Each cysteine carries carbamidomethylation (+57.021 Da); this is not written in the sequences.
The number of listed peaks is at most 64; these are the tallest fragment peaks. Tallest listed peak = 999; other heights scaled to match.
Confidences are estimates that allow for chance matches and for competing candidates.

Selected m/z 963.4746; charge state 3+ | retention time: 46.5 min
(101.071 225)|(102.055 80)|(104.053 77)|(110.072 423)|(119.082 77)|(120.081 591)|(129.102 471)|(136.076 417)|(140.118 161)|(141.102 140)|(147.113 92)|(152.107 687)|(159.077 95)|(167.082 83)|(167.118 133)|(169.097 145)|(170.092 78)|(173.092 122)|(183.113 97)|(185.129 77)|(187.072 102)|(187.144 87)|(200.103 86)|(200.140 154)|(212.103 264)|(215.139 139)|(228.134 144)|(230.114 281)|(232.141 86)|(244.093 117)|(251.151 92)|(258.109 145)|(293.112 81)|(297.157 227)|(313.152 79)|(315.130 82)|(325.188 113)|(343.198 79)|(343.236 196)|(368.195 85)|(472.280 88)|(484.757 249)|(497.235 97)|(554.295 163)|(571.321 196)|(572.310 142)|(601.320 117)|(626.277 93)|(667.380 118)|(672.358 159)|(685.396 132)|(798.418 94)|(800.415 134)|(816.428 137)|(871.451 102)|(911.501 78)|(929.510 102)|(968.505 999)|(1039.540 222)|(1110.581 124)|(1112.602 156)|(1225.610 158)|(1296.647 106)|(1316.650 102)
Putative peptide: TQTGALIMIFDSADGAADAAPAQAEEK[Crotonyl]K
Chance of being right: 0.99
Could also be: none
Elemental formula: C124H198N32O45S | Theoretical neutral mass: 2887.3910 Da | Precursor mass error: +3.8 ppm | Cleavages seen: 17 of 27 | Organism: Escherichia coli | Measured neutral mass: 2887.402 Da
Labelled peaks:
(101.071 225) immonium Q|(102.055 80) immonium E|(104.053 77) immonium M|(110.072 423) ?|(119.082 77) ?|(120.081 591) immonium F|(129.102 471) y1-H2O|(136.076 417) ?|(140.118 161) ?|(141.102 140) internal-AP-CO|(147.113 92) y1|(152.107 687) ?|(159.077 95) internal-TG|(167.082 83) ?|(167.118 133) ?|(169.097 145) internal-AP|(170.092 78) ?|(173.092 122) ?|(183.113 97) ?|(185.129 77) internal-AL|(187.072 102) internal-AD|(187.144 87) ?|(200.103 86) internal-AQ|(200.140 154) ?|(212.103 264) b2-H2O|(215.139 139) ?|(228.134 144) ?|(230.114 281) b2|(232.141 86) ?|(244.093 117) internal-ADG|(251.151 92) ?|(258.109 145) internal-AAD|(293.112 81) ?|(297.157 227) internal-PAQ|(313.152 79) b3-H2O|(315.130 82) internal-ADGA|(325.188 113) ?|(343.198 79) internal-TGAL|(343.236 196) y2|(368.195 85) internal-APAQ|(472.280 88) y3|(484.757 249) y8^2+|(497.235 97) internal-PAQAE|(554.295 163) b6-H2O|(571.321 196) ?|(572.310 142) b6|(601.320 117) y4|(626.277 93) internal-PAQAEE|(667.380 118) b7-H2O|(672.358 159) y5|(685.396 132) b7|(798.418 94) b8-H2O|(800.415 134) y6|(816.428 137) b8|(871.451 102) y7|(911.501 78) b9-H2O|(929.510 102) b9|(968.505 999) y8|(1039.540 222) y9|(1110.581 124) y10|(1112.602 156) ?|(1225.610 158) y11|(1296.647 106) y12|(1316.650 102) ?

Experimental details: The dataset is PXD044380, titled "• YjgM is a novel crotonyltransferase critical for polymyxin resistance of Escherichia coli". Material from Escherichia coli was analysed. Digest: trypsin. Run on Q Exactive, fragmented with HCD.